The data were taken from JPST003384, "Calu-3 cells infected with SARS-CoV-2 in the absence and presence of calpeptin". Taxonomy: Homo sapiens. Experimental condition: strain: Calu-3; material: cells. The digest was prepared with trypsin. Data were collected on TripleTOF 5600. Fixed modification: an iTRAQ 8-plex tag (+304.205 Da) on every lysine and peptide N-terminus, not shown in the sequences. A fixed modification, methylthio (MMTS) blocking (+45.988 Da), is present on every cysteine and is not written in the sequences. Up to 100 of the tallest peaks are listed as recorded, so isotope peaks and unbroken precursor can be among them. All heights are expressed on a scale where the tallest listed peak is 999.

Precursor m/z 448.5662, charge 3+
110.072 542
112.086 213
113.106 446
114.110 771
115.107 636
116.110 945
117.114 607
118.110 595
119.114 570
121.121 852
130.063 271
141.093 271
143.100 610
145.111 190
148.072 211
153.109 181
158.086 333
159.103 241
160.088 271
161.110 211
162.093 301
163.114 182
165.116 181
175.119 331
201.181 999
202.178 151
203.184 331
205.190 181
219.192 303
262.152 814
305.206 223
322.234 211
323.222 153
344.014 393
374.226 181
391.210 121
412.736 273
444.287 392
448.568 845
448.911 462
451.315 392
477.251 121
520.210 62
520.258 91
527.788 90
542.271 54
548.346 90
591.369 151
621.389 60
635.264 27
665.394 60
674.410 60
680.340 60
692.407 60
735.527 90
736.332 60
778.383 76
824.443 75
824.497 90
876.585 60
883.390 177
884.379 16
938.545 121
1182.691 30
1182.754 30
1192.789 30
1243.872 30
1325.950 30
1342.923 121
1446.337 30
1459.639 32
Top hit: RFTDEESR
Assignment confidence: 99%
Mods: only the fixed ones; Molecular formula: C49[13C]7H90N17[15N]O20; Calculated monoisotopic mass: 1342.6784 Da; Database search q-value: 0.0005; Protein: Bcl-2-associated transcription factor 1 (BCLAF1, Q9NYF8); Taxon: Homo sapiens; Neutral mass: 1342.677 Da; Order taken from the database: F2-T3
Fragment ions: 112.086 (imm R-NH3) | 113.106 (reporter ion) | 114.110 (reporter ion) | 115.107 (reporter ion) | 116.110 (reporter ion) | 117.114 (reporter ion) | 118.110 (reporter ion) | 119.114 (reporter ion) | 121.121 (reporter ion) | 175.119 (y1) | 262.152 (y2) | 412.736 (b4 2+) | 448.568 (precursor 3+) | 477.251 (b5 2+) | 635.264 (y5) | 692.407 (b3-NH3) | 824.443 (b4) | 883.390 (y7)